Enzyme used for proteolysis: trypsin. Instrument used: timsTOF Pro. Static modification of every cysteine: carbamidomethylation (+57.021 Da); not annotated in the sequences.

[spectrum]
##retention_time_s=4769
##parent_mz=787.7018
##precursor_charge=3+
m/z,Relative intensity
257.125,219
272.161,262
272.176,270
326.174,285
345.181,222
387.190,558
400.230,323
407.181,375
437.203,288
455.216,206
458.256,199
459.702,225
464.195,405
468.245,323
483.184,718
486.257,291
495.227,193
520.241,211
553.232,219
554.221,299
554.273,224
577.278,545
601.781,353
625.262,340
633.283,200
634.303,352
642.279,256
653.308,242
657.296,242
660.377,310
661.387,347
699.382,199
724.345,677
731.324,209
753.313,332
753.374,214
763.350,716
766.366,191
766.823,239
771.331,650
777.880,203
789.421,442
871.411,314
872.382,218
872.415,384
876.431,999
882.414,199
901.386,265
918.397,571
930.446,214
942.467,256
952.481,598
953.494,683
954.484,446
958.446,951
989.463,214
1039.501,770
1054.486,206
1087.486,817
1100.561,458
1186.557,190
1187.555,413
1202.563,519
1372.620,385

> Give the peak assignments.
y3 +HNH at 407.181, y5 +QV at 634.303, y6 +E at 763.350, y7 +I at 876.431, y8 +Y at 1039.501, y9 +Y at 1202.563, y9^2+ at 601.781, b2 +QQ at 257.125, b6 at 642.279, b7 +E at 771.331, b8 +F at 918.397, y10-NH3^2+ at 657.296, b4-NH3 at 483.184, b5-H2O at 553.232, b5-NH3 at 554.221, b6-NH3 at 625.262, b7-H2O at 753.313, b8-NH3 at 901.386

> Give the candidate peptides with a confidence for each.
QQQDAAEFLQYYIEQVHNH
ID confidence: almost certain
Other candidates: none

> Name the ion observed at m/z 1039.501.
Peak at m/z 1039.501, assigned y8: the last 8 residues (YIEQVHNH), charge 1+.

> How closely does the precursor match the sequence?
The calculated m/z comes out at 787.7013, for an error of +0.6 ppm.

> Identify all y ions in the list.
y3, y5, y6, y7, y8 and y9.